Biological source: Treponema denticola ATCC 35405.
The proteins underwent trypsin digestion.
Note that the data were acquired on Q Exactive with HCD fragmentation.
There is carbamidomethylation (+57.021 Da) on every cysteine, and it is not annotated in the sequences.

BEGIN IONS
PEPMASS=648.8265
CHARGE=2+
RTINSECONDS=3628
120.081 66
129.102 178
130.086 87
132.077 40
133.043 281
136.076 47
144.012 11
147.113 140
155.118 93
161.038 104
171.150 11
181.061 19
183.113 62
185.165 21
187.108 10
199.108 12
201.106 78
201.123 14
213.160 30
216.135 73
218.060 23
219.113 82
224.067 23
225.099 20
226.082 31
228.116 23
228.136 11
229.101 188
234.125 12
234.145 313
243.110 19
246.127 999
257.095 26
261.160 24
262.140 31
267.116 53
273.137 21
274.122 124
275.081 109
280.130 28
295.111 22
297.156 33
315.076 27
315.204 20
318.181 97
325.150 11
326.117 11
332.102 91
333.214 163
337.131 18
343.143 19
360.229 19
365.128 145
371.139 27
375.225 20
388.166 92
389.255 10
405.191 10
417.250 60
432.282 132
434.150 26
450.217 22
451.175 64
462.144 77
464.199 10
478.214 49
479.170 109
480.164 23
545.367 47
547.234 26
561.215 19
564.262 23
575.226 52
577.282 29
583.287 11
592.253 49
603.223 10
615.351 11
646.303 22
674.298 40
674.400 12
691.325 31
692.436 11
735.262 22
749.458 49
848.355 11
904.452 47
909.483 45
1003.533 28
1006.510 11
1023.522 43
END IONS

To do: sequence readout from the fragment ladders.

The precursor ion (m/z 648.8265, charge 2+) has a neutral mass of 1295.638 Da.

y series read C-terminus first; origin at water plus a proton (19.018):
y1 147.113: +128.095 = K
y2 234.145: +87.032 = S
y3 333.214: +99.069 = V
y4 432.282: +99.068 = V
y5 545.367: +113.085 = L/I
y6 692.436: +147.069 = F
y7 749.458: +57.022 = G
y8 909.483: +160.025 = C(+57.02)
y9 1023.522: +114.039 = N
Subtracting the last y ion from MH+: 273.12 = maybe C(+57.02) + L/I, or S + W; order not shown

In the b series, reading runs from the N-terminus and begins at a proton (1.007):
b2 274.122: +273.115 = maybe C(+57.02) + L/I, or S + W; order not shown
b3 388.166: +114.044 = N

These steps get as far as (273.115 Da)NCGFLVVSK, leaving the gaps open. L = Leu or Ile.

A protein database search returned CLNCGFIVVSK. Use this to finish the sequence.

The gap of 273.115 is C(cam)L, calculated 273.115.
Calculated mass 1295.637 Da; observed 1295.638 Da.

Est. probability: 99%
Peak annotations:
m/z 147.11: y1 +K
m/z 234.15: y2 +S
m/z 333.21: y3 +V
m/z 432.28: y4 +V
m/z 545.37: y5 +I
m/z 692.44: y6 +F
m/z 749.46: y7 +G
m/z 909.48: y8 +C
m/z 1023.52: y9 +N
m/z 274.12: b2 +CL
m/z 388.17: b3 +N
m/z 129.10: y1-H2O
m/z 130.09: y1-NH3
m/z 216.14: y2-H2O
m/z 315.20: y3-H2O
m/z 1006.51: y9-NH3
m/z 371.14: b3-NH3
m/z 735.26: b6-NH3
m/z 133.04: a1
m/z 246.13: a2
m/z 185.17: int IV-CO
m/z 187.11: int VS
m/z 213.16: int IV
m/z 218.06: int CG
m/z 228.14: int LN
m/z 261.16: int FI
m/z 275.08: int NC
m/z 318.18: int GFI
m/z 332.10: int NCG
m/z 360.23: int FIV
m/z 365.13: int CGF
m/z 417.25: int GFIV
m/z 478.21: int CGFI
m/z 479.17: int NCGF
m/z 120.08: immonium F